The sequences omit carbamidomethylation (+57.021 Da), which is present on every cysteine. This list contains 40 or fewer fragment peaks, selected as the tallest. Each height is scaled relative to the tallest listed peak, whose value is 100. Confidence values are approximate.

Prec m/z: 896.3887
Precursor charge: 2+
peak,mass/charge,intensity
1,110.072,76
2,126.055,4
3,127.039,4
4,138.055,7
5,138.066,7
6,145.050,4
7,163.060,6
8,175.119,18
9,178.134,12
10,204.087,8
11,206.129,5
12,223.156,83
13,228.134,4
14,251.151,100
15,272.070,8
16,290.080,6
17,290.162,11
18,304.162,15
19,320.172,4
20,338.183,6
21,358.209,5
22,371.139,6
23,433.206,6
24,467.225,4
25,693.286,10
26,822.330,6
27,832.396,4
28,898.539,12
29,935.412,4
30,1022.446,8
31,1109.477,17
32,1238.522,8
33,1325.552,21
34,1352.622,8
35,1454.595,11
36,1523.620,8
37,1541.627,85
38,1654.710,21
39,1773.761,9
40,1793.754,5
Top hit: HLSESESSLEMEEER
Confidence: 99%
Calculated monoisotopic mass: 1790.7629 Da
Bonds covered: 13 of 14
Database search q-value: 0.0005
Explained peaks:
Imm-H	110.072
y1	175.119
a2	223.156
b2	251.151
y2	304.162
b3-H2O	320.172
b3	338.183
y3	433.206
b4	467.225
y5	693.286
y6	822.330
y7	935.412
y8	1022.446
y9	1109.477
y10	1238.522
y11	1325.552
y12	1454.595
y13-H2O	1523.620
y13	1541.627
y14	1654.710

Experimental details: The study covers Spodoptera frugiperda and Trichoplusia ni. Sample conditions: strain: Sf21; material: cells; extract: tryptic peptides, high pH reversed-phase prefractionated; method: MaxQuant Andromeda peak list, HCD FTMS. Digestion was done with trypsin. Processing: isotope clusters collapsed and converted to charge 1; other peaks left as measured.